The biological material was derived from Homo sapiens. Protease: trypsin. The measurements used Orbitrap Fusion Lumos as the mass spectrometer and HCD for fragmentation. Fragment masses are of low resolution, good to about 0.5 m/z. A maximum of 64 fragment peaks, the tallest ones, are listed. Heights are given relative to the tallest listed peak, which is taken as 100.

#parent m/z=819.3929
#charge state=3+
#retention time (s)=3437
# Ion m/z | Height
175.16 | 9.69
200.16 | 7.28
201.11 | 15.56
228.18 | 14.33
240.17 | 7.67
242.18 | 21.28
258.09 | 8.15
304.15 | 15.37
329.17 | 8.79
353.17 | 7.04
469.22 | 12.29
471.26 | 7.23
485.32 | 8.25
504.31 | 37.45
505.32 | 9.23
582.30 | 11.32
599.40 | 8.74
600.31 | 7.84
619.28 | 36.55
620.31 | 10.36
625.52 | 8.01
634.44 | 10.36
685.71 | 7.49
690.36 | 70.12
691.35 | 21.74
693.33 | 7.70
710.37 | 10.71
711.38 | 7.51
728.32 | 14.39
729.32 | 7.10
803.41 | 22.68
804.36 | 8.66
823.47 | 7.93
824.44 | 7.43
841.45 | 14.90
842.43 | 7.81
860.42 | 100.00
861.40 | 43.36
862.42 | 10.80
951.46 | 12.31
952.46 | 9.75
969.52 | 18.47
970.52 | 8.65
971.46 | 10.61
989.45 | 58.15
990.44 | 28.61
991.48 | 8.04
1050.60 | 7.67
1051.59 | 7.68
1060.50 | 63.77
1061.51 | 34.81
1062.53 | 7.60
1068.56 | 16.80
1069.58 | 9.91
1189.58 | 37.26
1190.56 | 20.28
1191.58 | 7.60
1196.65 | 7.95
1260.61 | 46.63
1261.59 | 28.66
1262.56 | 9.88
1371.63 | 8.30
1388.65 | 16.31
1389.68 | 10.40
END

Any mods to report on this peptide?
No, nothing to report.

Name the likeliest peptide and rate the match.
- EKNDLQLQVQAEADALADAEER - 0.90

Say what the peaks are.
y1+	175.16
y2+	304.15
y4+	504.31
y5+	619.28
y6+	690.36
y7+	803.41
y9+	989.45
y10+	1060.50
y11+	1189.58
y12+	1260.61
y13+	1388.65
b2+	258.09
b6+	728.32
b7+	841.45
b8+	969.52
b8++	485.32
b9+	1068.56
b10+	1196.65
b11++	634.44
y9-H2O+	971.46
y13-NH3+	1371.63
b2-H2O+	240.17
b4-H2O+	469.22
b5-H2O+	582.30
b6-H2O+	710.37
b7-H2O+	823.47
b8-H2O+	951.46
b9-H2O+	1050.60
b9-NH3+	1051.59
b11-H2O++	625.52
y4+ isotope	505.32
y5+ isotope	620.31
y6+ isotope	691.35
b6+ isotope	729.32
y7+ isotope	804.36
b7+ isotope	842.43
b8+ isotope	970.52
y9+ isotope	990.44
y10+ isotope	1061.51
b9+ isotope	1069.58
y11+ isotope	1190.56
y12+ isotope	1261.59
y13+ isotope	1389.68

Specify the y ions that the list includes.
y1, y2, y4, y5, y6, y7, y9, y10, y11, y12 and y13.

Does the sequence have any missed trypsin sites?
It contains 1, located after K2.

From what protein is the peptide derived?
Myosin-4 (MYH4, Q9Y623), residues 887 to 908.